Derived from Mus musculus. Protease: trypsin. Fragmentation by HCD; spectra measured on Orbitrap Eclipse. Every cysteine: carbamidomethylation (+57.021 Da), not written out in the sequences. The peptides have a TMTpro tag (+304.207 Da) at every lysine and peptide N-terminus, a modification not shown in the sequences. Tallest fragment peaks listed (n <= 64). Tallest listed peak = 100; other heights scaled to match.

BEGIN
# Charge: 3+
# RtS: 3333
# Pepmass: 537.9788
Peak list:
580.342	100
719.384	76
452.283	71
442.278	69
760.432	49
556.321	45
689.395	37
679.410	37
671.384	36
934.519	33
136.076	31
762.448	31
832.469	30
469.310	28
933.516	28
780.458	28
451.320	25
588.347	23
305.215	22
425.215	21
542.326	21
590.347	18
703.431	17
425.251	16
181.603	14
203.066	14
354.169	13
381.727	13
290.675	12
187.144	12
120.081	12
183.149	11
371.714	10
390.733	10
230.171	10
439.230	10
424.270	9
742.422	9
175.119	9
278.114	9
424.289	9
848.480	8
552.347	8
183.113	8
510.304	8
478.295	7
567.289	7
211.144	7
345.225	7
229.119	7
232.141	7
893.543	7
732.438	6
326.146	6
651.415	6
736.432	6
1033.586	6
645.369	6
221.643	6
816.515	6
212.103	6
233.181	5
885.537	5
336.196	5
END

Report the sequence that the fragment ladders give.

The precursor m/z of 537.9788 at charge 3+ translates to a neutral mass of 1610.915 Da.

y series, read from the C-terminus, beginning at water plus a proton (19.018):
y1 175.119: +156.101 = R
y2 232.141: +57.022 = G
y3 345.225: +113.084 = L/I
y4 442.278: +97.053 = P
y5 556.321: +114.043 = N
y6 719.384: +163.063 = Y
y7 832.469: +113.085 = L/I
y8 933.516: +101.047 = T
Remaining mass between the last y ion and MH+: 678.41 = residues left unassigned

The b ions, taken from the N-terminus, build up from a proton (1.007):
b1 452.283: +451.276 = F with the terminal +304.21
b2 580.342: +128.059 = Q
b3 679.410: +99.068 = V
b4 780.458: +101.048 = T
b5 893.543: +113.085 = L/I

FQVTLYNPLGR, calculated mass 1610.911 Da, is the peptide that was matched. The masses do not tell L from I, so that choice is not read from the ladders.

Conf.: confident, 99%
Peak annotations: 120.081 = immonium F | 136.076 = immonium Y | 175.119 = y1 | 183.149 = internal-PL-28 | 211.144 = internal-PL | 212.103 = internal-NP | 221.643 = y4^2+ | 232.141 = y2 | 278.114 = internal-YN | 305.215 = cleaved tag | 345.225 = y3 | 424.270 = y4-18 | 424.289 = a1 | 425.251 = y4-17 | 442.278 = y4 | 452.283 = b1 | 552.347 = a2 | 556.321 = y5 | 580.342 = b2 | 651.415 = a3 | 679.410 = b3 | 719.384 = y6 | 762.448 = b4-18 | 780.458 = b4 | 832.469 = y7 | 893.543 = b5 | 933.516 = y8 | 934.519 = y8 13C